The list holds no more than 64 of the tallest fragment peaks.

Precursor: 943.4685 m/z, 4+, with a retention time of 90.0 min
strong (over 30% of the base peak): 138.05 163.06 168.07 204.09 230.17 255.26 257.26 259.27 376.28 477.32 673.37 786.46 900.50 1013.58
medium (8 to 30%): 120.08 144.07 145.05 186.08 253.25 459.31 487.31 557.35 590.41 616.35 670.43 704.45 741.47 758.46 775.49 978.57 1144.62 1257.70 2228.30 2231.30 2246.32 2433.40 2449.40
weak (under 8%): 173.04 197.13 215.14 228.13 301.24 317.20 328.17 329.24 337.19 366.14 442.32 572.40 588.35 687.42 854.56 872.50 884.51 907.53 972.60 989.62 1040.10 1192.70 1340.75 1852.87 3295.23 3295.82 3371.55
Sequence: [TMT6plex]-SGLEGLNLMLTLANITK[TMT6plex] with an N-glycan of about 1525 Da, composition not settled
Match probability: 0.90
Assigned peaks: 376.28 = y_1 +K[TMT6plex] | 477.32 = y_2 +T | 590.41 = y_3 +I | 704.45 = y_4 +N | 775.49 = y_5 +A | 989.62 = y_7 +TL | 317.20 = b_1 +[TMT6plex]-S | 487.31 = b_3 +GL | 616.35 = b_4 +E | 673.37 = b_5 +G | 786.46 = b_6 +L | 900.50 = b_7 +N | 1013.58 = b_8 +L | 1144.62 = b_9 +M | 1257.70 = b_10 +L | 572.40 = y_3-18 | 687.42 = y_4-17 | 758.46 = y_5-17 | 972.60 = y_7-17 | 1340.75 = b_11-18 | 459.31 = a_3 | 588.35 = a_4 | 872.50 = a_7 | 138.05 = ox HexNAc fragment | 144.07 = ox HexNAc fragment | 168.07 = ox HexNAc-2H2O | 186.08 = ox HexNAc-H2O | 204.09 = ox HexNAc | 366.14 = ox HexHexNAc | 2246.32 = Y0 | 2449.40 = Y1 | 197.13 = internal LT-18 | 215.14 = internal LT | 228.13 = internal LN | 230.17 = cleaved tag

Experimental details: The sample material stems from Lathyrus oleraceus subsp. oleraceus. Experimental condition: material: seed protein isolate. Digestion: trypsin. Spectra from Q Exactive.